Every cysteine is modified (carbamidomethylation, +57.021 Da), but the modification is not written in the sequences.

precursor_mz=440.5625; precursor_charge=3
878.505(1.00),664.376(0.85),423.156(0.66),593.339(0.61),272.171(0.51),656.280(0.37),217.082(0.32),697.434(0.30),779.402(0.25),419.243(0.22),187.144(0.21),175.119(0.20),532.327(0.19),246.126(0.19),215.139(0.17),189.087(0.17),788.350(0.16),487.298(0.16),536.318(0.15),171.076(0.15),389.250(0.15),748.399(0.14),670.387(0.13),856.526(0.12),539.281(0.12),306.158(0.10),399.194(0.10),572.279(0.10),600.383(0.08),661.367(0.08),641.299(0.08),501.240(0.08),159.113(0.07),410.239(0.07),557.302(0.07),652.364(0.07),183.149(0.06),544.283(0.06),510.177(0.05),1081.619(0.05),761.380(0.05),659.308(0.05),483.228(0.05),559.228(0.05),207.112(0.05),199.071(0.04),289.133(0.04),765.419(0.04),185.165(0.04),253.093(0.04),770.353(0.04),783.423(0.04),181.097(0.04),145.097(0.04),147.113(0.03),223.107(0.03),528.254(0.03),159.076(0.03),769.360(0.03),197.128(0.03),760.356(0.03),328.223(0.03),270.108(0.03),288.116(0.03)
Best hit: NRETASELLMR, probability 0.99
Chemical formula: C53H94N18O19S; Monoisotopic mass: 1318.6663 Da; Mass error: -0.5 ppm; Intensity explained: 16%; Cleavages seen: 7 of 10; Protein's organism: Homo sapiens; Residues whose order the peaks leave open: N1-T4
Fragment assignments:
419.243: y3
175.119: y1
532.327: y4
788.350: b7
748.399: y6
306.158: y2
572.279: b5
661.367: y5
641.299: b6-H2O
501.240: b4
544.283: a5
659.308: b6
483.228: b4-H2O
289.133: y2-NH3
760.356: a7

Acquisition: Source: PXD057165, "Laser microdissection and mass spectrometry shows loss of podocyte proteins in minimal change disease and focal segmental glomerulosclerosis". The sample under study is from Homo sapiens. Experimental condition: material: kidney glomeruli (laser-microdissected, FFPE biopsy); clinical group: membranous nephropathy. Proteins were subjected to digestion with trypsin. The mass spectrometer used for acquisition was Q Exactive.